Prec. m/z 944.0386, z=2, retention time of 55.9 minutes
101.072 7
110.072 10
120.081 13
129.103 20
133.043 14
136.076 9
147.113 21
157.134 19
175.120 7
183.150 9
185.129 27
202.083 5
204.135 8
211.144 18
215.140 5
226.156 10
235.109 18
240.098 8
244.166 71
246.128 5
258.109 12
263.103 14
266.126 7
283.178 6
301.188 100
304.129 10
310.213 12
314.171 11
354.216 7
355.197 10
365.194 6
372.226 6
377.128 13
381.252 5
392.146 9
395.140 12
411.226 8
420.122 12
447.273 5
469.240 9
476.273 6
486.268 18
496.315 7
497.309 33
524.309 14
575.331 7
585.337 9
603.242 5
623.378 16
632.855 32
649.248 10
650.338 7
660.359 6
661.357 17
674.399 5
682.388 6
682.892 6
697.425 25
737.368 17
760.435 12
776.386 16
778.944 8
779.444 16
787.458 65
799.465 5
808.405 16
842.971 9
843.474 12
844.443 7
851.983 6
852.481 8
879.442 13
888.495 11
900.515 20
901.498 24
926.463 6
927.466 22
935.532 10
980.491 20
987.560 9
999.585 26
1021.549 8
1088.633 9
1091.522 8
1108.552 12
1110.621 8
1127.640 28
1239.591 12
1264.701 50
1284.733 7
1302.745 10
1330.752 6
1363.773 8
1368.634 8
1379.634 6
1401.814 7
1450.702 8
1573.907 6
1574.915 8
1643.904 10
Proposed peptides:
#1 ALEPLVHQVTTLVNQPK: near certain
PTMs: none
Formula: C85H143N23O25
Monoisotopic mass: 1886.0625 Da
Mass error: +0.1 ppm
Share of listed intensity explained: 55%
Bonds covered: 14 of 16
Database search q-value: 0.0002
Protein: Catenin alpha-2-like (LOC116299831, A0A6P8IB19)
Order not fixed by the main ion series: A1-L2, T11-L12
Ions assigned: [(101.072, "immonium Q"), (110.072, "immonium H"), (129.103, "y1-H2O"), (147.113, "y1"), (157.134, "a2"), (183.150, "PL-CO internal"), (185.129, "b2"), (211.144, "PL internal"), (215.140, "TL internal"), (226.156, "y2-H2O"), (244.166, "y2"), (266.126, "HQ internal"), (310.213, "PLV internal"), (314.171, "b3"), (354.216, "y3-H2O"), (355.197, "y3-NH3"), (365.194, "VHQ internal"), (372.226, "y3"), (411.226, "b4"), (447.273, "PLVH internal"), (469.240, "y4-NH3"), (486.268, "y4"), (496.315, "a5"), (524.309, "b5"), (575.331, "PLVHQ internal"), (585.337, "y5"), (623.378, "b6"), (632.855, "y11^2"), (674.399, "PLVHQV internal"), (682.388, "y12^2"), (682.892, "y12^2 isotope"), (760.435, "b7"), (778.944, "y14-NH3^2"), (787.458, "y14^2"), (799.465, "y7"), (842.971, "y15-H2O^2"), (843.474, "y15-NH3^2"), (851.983, "y15^2"), (852.481, "y15^2 isotope"), (888.495, "b8"), (900.515, "y8"), (935.532, "parent-NH3^2"), (987.560, "b9"), (999.585, "y9"), (1110.621, "y10-NH3"), (1127.640, "y10"), (1264.701, "y11"), (1284.733, "b12-H2O"), (1302.745, "b12"), (1363.773, "y12"), (1401.814, "b13"), (1573.907, "y14"), (1574.915, "y14 isotope"), (1643.904, "b15")]

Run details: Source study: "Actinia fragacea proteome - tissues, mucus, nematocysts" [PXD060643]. The sample was sourced from Actinia fragacea. Experimental condition: extract: SDT buffer protein extract, trypsin digest. Proteins were digested with trypsin. Measured on Q Exactive HF (HCD).